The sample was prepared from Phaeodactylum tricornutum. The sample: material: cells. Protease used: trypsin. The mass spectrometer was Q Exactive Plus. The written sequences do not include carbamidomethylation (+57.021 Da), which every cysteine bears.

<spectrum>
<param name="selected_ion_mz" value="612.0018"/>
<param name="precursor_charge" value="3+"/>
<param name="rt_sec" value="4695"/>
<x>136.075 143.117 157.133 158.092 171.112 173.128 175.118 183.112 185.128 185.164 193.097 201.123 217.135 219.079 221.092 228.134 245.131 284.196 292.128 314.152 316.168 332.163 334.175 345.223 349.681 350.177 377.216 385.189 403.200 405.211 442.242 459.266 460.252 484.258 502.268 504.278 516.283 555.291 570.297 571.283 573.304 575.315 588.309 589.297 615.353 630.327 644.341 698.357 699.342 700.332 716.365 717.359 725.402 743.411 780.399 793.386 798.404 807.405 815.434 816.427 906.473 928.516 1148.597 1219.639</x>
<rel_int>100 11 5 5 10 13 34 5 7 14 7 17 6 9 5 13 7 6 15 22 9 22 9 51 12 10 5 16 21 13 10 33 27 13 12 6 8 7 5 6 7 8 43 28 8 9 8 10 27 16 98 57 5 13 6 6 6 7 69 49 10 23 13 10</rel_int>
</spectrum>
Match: ISMLAVAGYLVQENGIR
ID confidence: 98%
Next best: none in contention
Calculated mass: 1832.9819 Da
Precursor mass error: +0.9 ppm
Share of listed intensity explained: 74%
Cleavages seen: 13 of 16
Measured neutral mass: 1832.984 Da
Residues whose order the peaks leave open: I1-S2, L4-A5, G15-I16
Fragment annotation: Imm-Y = 136.08, internal-AV-28 = 143.12, internal-LA-28 = 157.13, y1-17 = 158.09, internal-AV = 171.11, a2 = 173.13, y1 = 175.12, b2-18 = 183.11, internal-LA = 185.13, internal-GY-28 = 193.10, b2 = 201.12, internal-ML-28 = 217.14, internal-SM = 219.08, internal-GY = 221.09, internal-VQ = 228.13, internal-ML = 245.13, internal-LAV = 284.20, internal-AGY = 292.13, b3-18 = 314.15, internal-MLA = 316.17, b3 = 332.16, internal-GYL = 334.18, y3 = 345.22, y6-18^2 = 349.68, y6-17^2 = 350.18, internal-SMLA = 403.20, internal-AGYL = 405.21, y4-17 = 442.24, y4 = 459.27, internal-YLVQ = 504.28, b5 = 516.28, y5-18 = 570.30, y5-17 = 571.28, y5 = 588.31, b6 = 615.35, y6-18 = 698.36, y6-17 = 699.34, y6 = 716.37, b8-18 = 725.40, b8 = 743.41, y7-17 = 798.40, y7 = 815.43, b9 = 906.47, y8 = 928.52, y10 = 1148.60, y11 = 1219.64